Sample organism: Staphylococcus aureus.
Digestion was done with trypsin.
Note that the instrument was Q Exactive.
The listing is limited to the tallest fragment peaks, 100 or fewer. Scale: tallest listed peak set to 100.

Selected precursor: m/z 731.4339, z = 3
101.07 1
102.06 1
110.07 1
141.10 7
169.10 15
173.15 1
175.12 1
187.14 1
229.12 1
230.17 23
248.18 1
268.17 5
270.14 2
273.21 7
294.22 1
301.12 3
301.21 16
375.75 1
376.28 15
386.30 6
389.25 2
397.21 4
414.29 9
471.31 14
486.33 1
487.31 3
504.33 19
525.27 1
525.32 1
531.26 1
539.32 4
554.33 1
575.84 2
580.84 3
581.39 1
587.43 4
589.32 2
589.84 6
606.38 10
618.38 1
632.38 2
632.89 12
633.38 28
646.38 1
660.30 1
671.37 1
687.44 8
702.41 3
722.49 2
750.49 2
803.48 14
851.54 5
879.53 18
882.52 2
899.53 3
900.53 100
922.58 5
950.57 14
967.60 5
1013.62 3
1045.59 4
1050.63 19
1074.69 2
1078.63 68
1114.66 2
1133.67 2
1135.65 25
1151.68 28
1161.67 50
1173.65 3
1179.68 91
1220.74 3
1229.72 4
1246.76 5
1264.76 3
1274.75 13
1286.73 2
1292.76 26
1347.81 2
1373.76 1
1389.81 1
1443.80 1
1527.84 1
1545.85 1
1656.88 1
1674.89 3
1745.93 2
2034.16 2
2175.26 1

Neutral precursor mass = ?
2191.280 Da [(m/z − 1.00728) × 3].

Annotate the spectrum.
imm. Q = 101.07, imm. E = 102.06, internal-PA-CO = 141.10, internal-PA = 169.10, internal-VE = 229.12, cleaved tag = 230.17, internal-PAV = 268.17, b1++ = 294.22, b2++ = 375.75, y1 = 376.28, internal-PAVE = 397.21, y2-H2O = 486.33, y2-NH3 = 487.31, y2 = 504.33, internal-PAVEQ = 525.27, b1 = 587.43, y3 = 633.38, a2 = 722.49, b2 = 750.49, y5 = 803.48, a3 = 851.54, b3 = 879.53, y6-H2O = 882.52, y6 = 900.53, a4 = 922.58, b4 = 950.57, y7 = 1013.62, a5 = 1050.63, b5 = 1078.63, y8 = 1114.66, a6 = 1151.68, b6-H2O = 1161.67, b6 = 1179.68, a7 = 1264.76, b7-H2O = 1274.75, b7 = 1292.76, b8 = 1389.81

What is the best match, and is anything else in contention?
[TMT6plex]-K[TMT6plex]YEAQTIPAVEQK[TMT6plex], probability 0.99